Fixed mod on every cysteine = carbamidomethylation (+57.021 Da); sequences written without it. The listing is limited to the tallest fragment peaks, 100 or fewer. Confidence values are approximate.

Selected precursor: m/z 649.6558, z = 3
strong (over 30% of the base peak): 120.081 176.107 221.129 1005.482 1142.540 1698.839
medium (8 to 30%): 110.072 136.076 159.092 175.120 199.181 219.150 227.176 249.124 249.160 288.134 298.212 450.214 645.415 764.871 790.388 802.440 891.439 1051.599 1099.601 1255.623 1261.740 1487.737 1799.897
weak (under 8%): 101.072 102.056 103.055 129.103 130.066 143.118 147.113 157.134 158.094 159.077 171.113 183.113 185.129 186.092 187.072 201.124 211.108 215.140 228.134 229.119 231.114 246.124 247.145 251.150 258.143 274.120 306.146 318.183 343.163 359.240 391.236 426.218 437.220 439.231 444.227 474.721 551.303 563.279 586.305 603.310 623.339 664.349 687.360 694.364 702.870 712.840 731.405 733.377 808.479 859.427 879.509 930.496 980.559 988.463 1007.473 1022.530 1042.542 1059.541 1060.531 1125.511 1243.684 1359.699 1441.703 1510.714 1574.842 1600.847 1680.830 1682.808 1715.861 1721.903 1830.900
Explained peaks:
y1	175.120
y3	439.231
y4	586.305
y6	790.388
y7	891.439
y8	1005.482
y9	1142.540
y10	1255.623
y11	1441.703
y12++	764.871
y14	1698.839
y15	1799.897
b2	249.124
b3	306.146
y1-NH3	158.094
y7-H2O++	437.220
y8-NH3	988.463
y9-NH3	1125.511
y11-NH3++	712.840
y12-H2O	1510.714
y14-H2O	1680.830
b2-H2O	231.114
b3-H2O	288.134
a2	221.129
internal GI-CO	143.118
internal TG	159.077
internal GI	171.113
internal IS-H2O	183.113
internal IS	201.124
internal SW-CO	246.124
internal LH	251.150
internal GIS	258.143
internal SW	274.120
internal GISW	444.227
H immonium	110.072
F immonium	120.081
Y immonium	136.076
W immonium	159.092
Best match: FTGISWLHNTGFFYTR, high
Mods: none
Share of listed intensity explained: 59%
Protein: Prolyl endopeptidase (Tb10.6k15.2520, Q38AG2)
Species: Trypanosoma brucei
Stretches of unproven order: G11-F12, Y14-T15

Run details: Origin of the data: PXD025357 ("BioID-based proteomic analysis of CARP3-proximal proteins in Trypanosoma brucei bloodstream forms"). In terms of species, the sample is from Trypanosoma brucei. The study asks which proteins lie close to the flagellar tip protein CARP3, which is needed for social motility and tsetse fly salivary gland colonization in Trypanosoma brucei. Digestion enzyme: trypsin. Recorded on Q Exactive. Processing: isotope clusters collapsed and converted to charge 1; other peaks left as measured.